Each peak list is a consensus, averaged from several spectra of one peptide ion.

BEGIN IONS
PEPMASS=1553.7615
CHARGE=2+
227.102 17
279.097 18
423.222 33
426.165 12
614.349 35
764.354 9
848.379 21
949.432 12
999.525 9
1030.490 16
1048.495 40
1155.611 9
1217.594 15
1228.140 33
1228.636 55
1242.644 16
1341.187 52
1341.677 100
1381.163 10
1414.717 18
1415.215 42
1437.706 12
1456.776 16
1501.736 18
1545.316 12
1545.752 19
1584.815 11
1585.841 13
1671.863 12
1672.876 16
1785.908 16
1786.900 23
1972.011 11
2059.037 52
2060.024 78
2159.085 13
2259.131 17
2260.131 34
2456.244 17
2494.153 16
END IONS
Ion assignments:
mz,ion
614.349,y6
999.525,y9
1155.611,y11
1242.644,y12
1456.776,y14
1671.863,y17
1785.908,y18
2059.037,y20
2259.131,y22
1228.140,y24(2+)
1341.187,y26(2+)
1414.717,y27(2+)
279.097,b2
426.165,b3
848.379,b7
949.432,b8
1048.495,b9
1030.490,b9-H2O
227.102,internal PE
423.222,internal PEPV
1228.636,y24(2+) M+1
1341.677,y26(2+) M+1
1415.215,y27(2+) M+1
1672.876,y17 M+1
1786.900,y18 M+1
2060.024,y20 M+1
2260.131,y22 M+1
Candidate sequences:
* DYFPEPVTVSWNSGALTSGVHTFPAVLQS 0.99
Explained intensity: 82% | Bond coverage: 13 of 28 | Order not fixed by the main ion series: D1-Y2, P4-E5, P6-V7, S10-W11, S13-A15, L16-T17, G19-V20, H21-F23, P24-S29

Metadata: Precursor fragmentation: HCD.